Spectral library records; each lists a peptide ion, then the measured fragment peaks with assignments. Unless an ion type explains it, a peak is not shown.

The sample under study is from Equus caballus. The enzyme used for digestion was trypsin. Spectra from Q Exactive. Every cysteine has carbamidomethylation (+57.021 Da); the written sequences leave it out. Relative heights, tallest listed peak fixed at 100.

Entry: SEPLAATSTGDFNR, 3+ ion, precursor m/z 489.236
#1 158.092 10 [y1-17]
#2 175.119 51 [y1]
#3 189.087 100 [a2]
#4 217.082 44 [b2]
#5 272.136 11 [y2-17]
#6 282.181 54 [int PLA]
#7 286.138 8 [a3]
#8 289.162 13 [y2]
#9 353.218 21 [int PLAA]
#10 419.204 7 [y3-17]
#11 436.230 75 [y3]
#12 551.255 20 [y4]
#13 608.279 67 [y5]
#14 709.327 23 [y6]
#15 796.360 18 [y7]
#16 897.405 8 [y8]
#17 1039.479 11 [y10]
Confidence: 99%

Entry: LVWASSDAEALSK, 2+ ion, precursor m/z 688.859
#1 130.087 7 [y1-17]
#2 147.113 14 [y1]
#3 159.092 100 [Imm-W]
#4 173.092 4 [int AE-28]
#5 185.165 47 [a2]
#6 201.087 8 [int AE]
#7 201.123 2 [int LS]
#8 213.160 15 [b2]
#9 216.135 5 [y2-18]
#10 230.129 16 [int WA-28]
#11 234.145 17 [y2]
#12 258.124 11 [int WA]
#13 272.124 6 [int AEA]
#14 345.155 4 [int WAS]
#15 347.229 9 [y3]
#16 361.136 3 [int ASSD]
#17 387.151 4 [int DAEA]
#18 399.239 5 [b3]
#19 418.266 12 [y4]
#20 470.276 4 [b4]
#21 547.309 5 [y5]
#22 618.348 9 [y6]
#23 733.370 5 [y7]
#24 820.404 9 [y8]
#25 907.437 25 [y9]
#26 978.475 19 [y10]
#27 1164.555 11 [y11]
Confidence: 99%

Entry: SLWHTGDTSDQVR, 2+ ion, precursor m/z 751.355
#1 158.092 12 [y1-17]
#2 159.092 100 [Imm-W]
#3 173.129 19 [a2]
#4 175.119 65 [y1]
#5 201.123 11 [b2]
#6 402.245 25 [y3]
#7 705.351 27 [y6]
#8 877.399 33 [y8]
#9 978.448 67 [y9]
#10 1115.507 21 [y10]
Confidence: 99%

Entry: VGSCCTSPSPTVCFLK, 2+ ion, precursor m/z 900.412
#1 130.087 27 [y1-17]
#2 133.043 100 [Imm-C(cam)]
#3 145.061 16 [int GS]
#4 147.113 38 [y1]
#5 157.097 36 [b2]
#6 181.097 16 [int PT-18]
#7 185.092 15 [int SP]
#8 199.108 13 [int PT]
#9 230.059 17 [int SC-18]
#10 244.130 12 [b3]
#11 248.070 27 [int SC]
#12 260.107 17 [int VC]
#13 260.197 13 [y2]
#14 262.085 8 [int CT]
#15 280.111 15 [int CF-28]
#16 287.082 28 [int GSC-18]
#17 305.091 13 [int GSC]
#18 308.106 20 [int CF]
#19 321.069 27 [int CC]
#20 386.148 15 [b4-18]
#21 404.160 14 [b4]
#22 407.265 17 [y3]
#23 421.188 16 [int CFL]
#24 567.296 80 [y4]
#25 666.363 16 [y5]
#26 864.465 55 [y7]
#27 1048.552 95 [y9]
#28 1135.585 34 [y10]
#29 1236.622 21 [y11]
Confidence: 99%